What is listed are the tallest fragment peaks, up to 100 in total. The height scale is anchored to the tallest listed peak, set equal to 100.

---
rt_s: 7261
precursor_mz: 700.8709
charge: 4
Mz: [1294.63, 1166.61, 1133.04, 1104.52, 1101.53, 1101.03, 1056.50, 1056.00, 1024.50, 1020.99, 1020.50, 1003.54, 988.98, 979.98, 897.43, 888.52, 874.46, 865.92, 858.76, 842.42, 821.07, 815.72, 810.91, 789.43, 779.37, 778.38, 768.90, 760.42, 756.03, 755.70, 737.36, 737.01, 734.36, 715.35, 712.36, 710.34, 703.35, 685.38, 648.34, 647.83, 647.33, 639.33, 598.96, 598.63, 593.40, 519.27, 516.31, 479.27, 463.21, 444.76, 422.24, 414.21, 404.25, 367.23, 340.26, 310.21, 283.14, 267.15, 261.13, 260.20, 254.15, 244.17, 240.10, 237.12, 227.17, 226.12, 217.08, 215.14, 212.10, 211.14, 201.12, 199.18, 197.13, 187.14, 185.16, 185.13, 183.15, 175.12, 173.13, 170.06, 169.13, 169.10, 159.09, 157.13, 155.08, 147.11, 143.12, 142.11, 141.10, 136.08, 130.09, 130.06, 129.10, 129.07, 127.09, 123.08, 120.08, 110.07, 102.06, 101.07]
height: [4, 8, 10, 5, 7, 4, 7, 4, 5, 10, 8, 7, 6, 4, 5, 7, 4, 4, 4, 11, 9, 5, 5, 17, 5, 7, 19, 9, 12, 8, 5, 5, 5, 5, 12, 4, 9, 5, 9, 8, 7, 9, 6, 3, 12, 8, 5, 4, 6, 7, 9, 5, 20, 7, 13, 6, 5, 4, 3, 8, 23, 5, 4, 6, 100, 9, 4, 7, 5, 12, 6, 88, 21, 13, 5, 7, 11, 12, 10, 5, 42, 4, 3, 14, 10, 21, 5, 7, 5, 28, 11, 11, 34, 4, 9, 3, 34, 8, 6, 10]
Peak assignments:
147.11,y1 +K
260.20,y2 +I
404.25,y4 +GS
519.27,y5 +D
647.33,y6 +Q
760.42,y7 +L
888.52,y8 +K
444.76,y8^2
1003.54,y9 +D
1166.61,y10 +Y
647.83,y11^2 +Q
712.36,y12^2 +E
768.90,y13^2 +L
842.42,y14^2 +M(ox)
1020.50,y18^2
1056.00,y19^2 +A
1104.52,y20^2 +P
1133.04,y21^2 +G
755.70,y21^3
821.07,y23^3 +PV
858.76,y24^3 +L
227.17,b2 +LI
340.26,b3 +L
593.40,b6 +PVG
129.10,y1-18
130.09,y1-17
639.33,y11-17^2
703.35,y12-18^2
897.43,y15-18^2
199.18,a2
127.09,internal-GP-28
129.07,internal-AG
141.10,internal-PA-28
155.08,internal-GP
169.10,internal-PA
169.13,internal-PV-28
173.13,internal-SI-28
183.15,internal-LP-28
197.13,internal-PV
201.12,internal-SI
211.14,internal-LP
226.12,internal-GPA
254.15,internal-PVG
261.13,internal-M(ox)L
283.14,internal-GPAG
310.21,internal-LPV
367.23,internal-LPVG
422.24,internal-PVGPA
101.07,immonium Q
102.06,immonium E
136.08,immonium Y
756.03,y21^3 iso1
1056.50,y19^2 iso1
Peptide: LILPVGPAGGNQM(ox)LEQYDKLQDGSIK
Assignment confidence: 99%
Modified residues: oxidation on M13
Mass error: +2.4 ppm
Share of listed intensity explained: 70%
From protein: Protein-L-isoaspartate(D-aspartate) O-methyltransferase (PCMT1, P22061)
Residues: 179-204
Residues whose order the peaks leave open: P4-V5, G9-Q12, G23-S24

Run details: Origin (species): Homo sapiens. Sample details: strain: primary erythroid progenitor (CFU-E) cells; material: whole cell lysate; clinical group: healthy donor; treatment: unstimulated, growth factor deprived; method: label-free LC-MS/MS, Q Exactive. Proteins were subjected to digestion with trypsin. The fragmentation method was HCD.